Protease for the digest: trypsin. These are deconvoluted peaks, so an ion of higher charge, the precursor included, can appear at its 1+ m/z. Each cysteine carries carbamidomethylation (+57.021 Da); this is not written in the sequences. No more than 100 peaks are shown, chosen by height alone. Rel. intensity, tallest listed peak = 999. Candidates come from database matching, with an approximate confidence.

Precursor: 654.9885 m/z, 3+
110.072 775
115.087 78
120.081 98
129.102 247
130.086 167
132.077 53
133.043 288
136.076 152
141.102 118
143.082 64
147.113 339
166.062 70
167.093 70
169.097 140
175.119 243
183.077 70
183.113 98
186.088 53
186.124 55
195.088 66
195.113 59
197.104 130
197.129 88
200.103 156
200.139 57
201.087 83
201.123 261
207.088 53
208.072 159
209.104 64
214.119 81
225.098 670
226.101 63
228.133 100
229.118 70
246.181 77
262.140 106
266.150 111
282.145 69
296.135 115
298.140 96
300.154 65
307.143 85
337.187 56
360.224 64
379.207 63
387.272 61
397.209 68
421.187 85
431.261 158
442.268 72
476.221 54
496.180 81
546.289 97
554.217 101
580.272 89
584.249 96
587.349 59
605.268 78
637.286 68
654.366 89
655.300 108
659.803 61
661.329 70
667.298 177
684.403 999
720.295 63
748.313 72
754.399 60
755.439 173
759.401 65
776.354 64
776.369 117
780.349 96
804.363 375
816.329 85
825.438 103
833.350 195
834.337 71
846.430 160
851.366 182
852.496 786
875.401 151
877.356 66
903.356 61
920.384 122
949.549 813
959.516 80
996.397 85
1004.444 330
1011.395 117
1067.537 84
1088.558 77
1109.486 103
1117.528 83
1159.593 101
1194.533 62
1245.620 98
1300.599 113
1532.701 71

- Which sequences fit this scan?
  SHAEELHAEISNVDANVK [0.99]

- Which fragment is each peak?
  y1 (147.113), y2 (246.181), y3 (360.224), y4 (431.261), y5 (546.289), y7 (759.401), y8 (846.430), y9 (959.516), y10 (1088.558), y11 (1159.593), b2 (225.098), b3 (296.135), b5 (554.217), b7 (804.363), b8 (875.401), b9 (1004.444), b10 (1117.528), b12^2 (659.803), b14 (1532.701), y1-18 (129.102), y1-17 (130.086), b2-18 (207.088), b12-18 (1300.599), a2 (197.104), a7 (776.369), imm H (110.072), b2 iso1 (226.101)

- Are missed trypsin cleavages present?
  Missed cleavages: none.

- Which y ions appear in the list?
  y1, y2, y3, y4, y5, y7, y8, y9, y10 and y11.